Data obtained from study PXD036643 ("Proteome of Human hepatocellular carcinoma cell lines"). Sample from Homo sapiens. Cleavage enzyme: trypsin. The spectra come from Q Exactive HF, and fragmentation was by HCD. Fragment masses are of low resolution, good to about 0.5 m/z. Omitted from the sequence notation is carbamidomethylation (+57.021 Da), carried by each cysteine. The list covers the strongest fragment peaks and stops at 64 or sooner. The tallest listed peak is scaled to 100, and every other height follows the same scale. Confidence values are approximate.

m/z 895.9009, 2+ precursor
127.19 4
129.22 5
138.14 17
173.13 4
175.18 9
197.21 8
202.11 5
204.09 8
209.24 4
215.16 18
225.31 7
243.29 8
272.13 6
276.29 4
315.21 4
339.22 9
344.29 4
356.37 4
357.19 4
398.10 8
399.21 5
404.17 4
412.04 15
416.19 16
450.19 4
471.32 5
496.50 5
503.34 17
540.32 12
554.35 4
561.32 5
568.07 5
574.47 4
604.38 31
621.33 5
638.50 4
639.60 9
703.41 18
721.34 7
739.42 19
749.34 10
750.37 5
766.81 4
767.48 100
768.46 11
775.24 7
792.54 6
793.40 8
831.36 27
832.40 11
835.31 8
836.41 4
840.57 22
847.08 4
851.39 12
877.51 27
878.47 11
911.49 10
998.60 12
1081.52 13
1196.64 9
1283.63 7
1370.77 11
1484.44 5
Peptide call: EINSSDM(ox)SAHVTSPSGR
Conf.: firm, 99%
Modified residues: oxidation on M7
Molecular formula: C70H115N23O30S
Monoisotopic mass: 1789.7901 Da
Precursor mass error: -1.6 ppm
Matched intensity: 32%
Cleavages seen: 11 of 16
Protein: Filamin-B (FLNB, O75369)
Termini: one end was not made by the enzyme
Explained peaks:
127.19 4 unknown
129.22 5 unknown
138.14 17 unknown
173.13 4 unknown
175.18 9 y1
197.21 8 unknown
202.11 5 unknown
204.09 8 unknown
209.24 4 unknown
215.16 18 a2 or y2-NH3
225.31 7 b2-H2O
243.29 8 b2
272.13 6 unknown
276.29 4 unknown
315.21 4 unknown
339.22 9 b3-H2O
344.29 4 unknown
356.37 4 unknown
357.19 4 b3
398.10 8 unknown
399.21 5 unknown
404.17 4 unknown
412.04 15 unknown
416.19 16 y4
450.19 4 unknown
471.32 5 unknown
496.50 5 unknown
503.34 17 y5
540.32 12 unknown
554.35 4 unknown
561.32 5 unknown
568.07 5 unknown
574.47 4 unknown
604.38 31 y6
621.33 5 unknown
638.50 4 unknown
639.60 9 unknown
703.41 18 y7
721.34 7 unknown
739.42 19 unknown
749.34 10 unknown
750.37 5 unknown
766.81 4 unknown
767.48 100 unknown
768.46 11 unknown
775.24 7 unknown
792.54 6 unknown
793.40 8 b7
831.36 27 y16 2+
832.40 11 unknown
835.31 8 unknown
836.41 4 unknown
840.57 22 y8
847.08 4 unknown
851.39 12 unknown
877.51 27 unknown
878.47 11 unknown
911.49 10 y9
998.60 12 y10
1081.52 13 unknown
1196.64 9 unknown
1283.63 7 unknown
1370.77 11 unknown
1484.44 5 unknown